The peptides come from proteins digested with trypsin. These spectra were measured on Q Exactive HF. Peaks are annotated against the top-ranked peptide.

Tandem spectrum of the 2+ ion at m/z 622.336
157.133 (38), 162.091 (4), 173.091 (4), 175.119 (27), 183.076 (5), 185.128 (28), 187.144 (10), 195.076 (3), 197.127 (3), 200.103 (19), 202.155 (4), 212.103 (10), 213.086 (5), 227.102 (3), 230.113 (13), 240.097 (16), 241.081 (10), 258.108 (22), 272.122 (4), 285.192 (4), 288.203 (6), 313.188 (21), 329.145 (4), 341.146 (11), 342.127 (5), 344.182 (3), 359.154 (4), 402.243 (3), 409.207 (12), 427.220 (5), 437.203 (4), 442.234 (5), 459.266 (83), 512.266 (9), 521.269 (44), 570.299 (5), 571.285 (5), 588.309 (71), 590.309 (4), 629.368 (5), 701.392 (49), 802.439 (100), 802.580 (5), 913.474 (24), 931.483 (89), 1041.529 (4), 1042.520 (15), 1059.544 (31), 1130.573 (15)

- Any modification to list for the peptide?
  No modification to report.

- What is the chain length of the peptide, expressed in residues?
  Length: 11 residues.

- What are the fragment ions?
  y1 175.119, y2 288.203, y3 402.243, y4 459.266, y5 588.309, y6 701.392, y7 802.439, y8 931.483, y9 1059.544, y10 1130.573, b2 185.128, b3 313.188, y5-H2O 570.299, y5-NH3 571.285, y8-H2O 913.474, y9-H2O 1041.529, y9-NH3 1042.520, y9-H2O^2+ 521.269, a2 157.133, a3 285.192, internal AQ 200.103, internal QE-CO 230.113, internal QE-H2O 240.097, internal QE 258.108, internal AQE 329.145, internal QET-H2O 341.146, internal ETL 344.182, internal QET 359.154

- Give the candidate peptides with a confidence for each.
  LAQETLEGNLR
Probability: 0.99

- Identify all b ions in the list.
  b2 and b3.